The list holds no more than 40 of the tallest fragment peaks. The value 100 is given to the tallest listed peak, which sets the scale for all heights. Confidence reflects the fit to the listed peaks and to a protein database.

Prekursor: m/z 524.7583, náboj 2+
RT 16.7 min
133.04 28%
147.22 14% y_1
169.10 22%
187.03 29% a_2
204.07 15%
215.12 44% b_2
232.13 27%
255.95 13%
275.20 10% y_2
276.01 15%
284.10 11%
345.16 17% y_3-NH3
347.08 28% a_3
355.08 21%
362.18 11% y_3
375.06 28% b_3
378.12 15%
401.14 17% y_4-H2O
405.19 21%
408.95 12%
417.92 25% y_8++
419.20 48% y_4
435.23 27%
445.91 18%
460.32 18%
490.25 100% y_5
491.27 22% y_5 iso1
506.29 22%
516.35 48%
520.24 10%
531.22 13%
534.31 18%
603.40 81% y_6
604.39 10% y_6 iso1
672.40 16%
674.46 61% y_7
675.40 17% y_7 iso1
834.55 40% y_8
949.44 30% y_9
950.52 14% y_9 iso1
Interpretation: VDC[+57.0215]AIAGSQK
Probability correct: 0.99
Formula: C42H73N13O16S
Theoretical neutral mass: 1047.5019 Da
Error: +0.1 ppm
Bonds covered: 9 of 9

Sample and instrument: The sample was obtained from Methylorubrum extorquens PA1. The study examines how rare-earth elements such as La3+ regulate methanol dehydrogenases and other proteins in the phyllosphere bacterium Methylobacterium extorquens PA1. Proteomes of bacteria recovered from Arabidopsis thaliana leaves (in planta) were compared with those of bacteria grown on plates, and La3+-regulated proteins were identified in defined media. Digestion enzyme: trypsin. For these measurements the instrument was Orbitrap Fusion and fragmentation was done by HCD. Expect fragment mass errors of up to 0.5 m/z.